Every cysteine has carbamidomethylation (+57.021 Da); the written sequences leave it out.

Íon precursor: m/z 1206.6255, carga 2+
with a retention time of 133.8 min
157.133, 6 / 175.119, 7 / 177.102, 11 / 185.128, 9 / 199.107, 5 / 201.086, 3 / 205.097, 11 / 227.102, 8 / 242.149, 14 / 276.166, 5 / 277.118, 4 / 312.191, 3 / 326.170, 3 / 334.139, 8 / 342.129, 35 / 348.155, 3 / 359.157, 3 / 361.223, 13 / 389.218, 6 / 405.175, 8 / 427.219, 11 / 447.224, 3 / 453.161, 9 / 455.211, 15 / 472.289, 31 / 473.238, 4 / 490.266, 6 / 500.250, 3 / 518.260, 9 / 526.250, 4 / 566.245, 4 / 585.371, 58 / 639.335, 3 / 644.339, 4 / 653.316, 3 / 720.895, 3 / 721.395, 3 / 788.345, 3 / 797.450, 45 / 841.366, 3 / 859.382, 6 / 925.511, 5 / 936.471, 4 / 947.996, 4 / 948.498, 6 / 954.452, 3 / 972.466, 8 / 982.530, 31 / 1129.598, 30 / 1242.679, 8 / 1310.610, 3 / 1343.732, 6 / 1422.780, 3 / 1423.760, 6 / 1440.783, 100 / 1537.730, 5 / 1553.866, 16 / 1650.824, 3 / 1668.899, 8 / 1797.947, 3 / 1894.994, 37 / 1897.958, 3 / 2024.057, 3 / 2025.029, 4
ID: ALGFEPEDLPTLFGQPDLPVTR (prob. 0.99)
Formula: C111H170N26O34
Calculated monoisotopic mass: 2411.2373 Da
Explained intensity: 90%
Observed mass: 2411.236 Da
Residues whose order the peaks leave open: A1-L2, P16-D17, P19-V20
Assignments: {"1440.783": "y13+", "585.371": "y5+", "797.450": "y7+", "1894.994": "y17+", "342.129": "internal PED", "472.289": "y4+", "982.530": "y9+", "1129.598": "y10+", "1553.866": "y14+", "455.211": "internal PEDL", "242.149": "b3+", "361.223": "a4+", "205.097": "internal GF", "427.219": "internal DLPT", "177.102": "internal GF-CO", "518.260": "b5+", "185.128": "b2+", "227.102": "internal EP", "334.139": "internal GFE", "1242.679": "y11+", "972.466": "b9+", "1668.899": "y15+", "175.119": "y1+", "157.133": "a2+", "490.266": "a5+", "859.382": "b8+", "389.218": "b4+", "1423.760": "y13-NH3+", "1343.732": "y12+", "948.498": "y17++ isotope", "276.166": "y2+", "925.511": "y8+", "199.107": "internal PT", "277.118": "internal FE", "644.339": "internal PTLFGQ", "947.996": "y17++", "447.224": "internal LGFE", "326.170": "internal DLP", "954.452": "b9-H2O+", "841.366": "b8-H2O+", "721.395": "y13++ isotope", "1422.780": "y13-H2O+", "720.895": "y13++", "312.191": "internal LPT", "1797.947": "y16+", "500.250": "b5-H2O+", "653.316": "internal PEDLPT"}

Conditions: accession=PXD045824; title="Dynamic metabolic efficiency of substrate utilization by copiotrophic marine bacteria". The study covers Alteromonas macleodii and Ruegeria pomeroyi DSS-3. Digestion protease: trypsin. Data acquired on Orbitrap Fusion.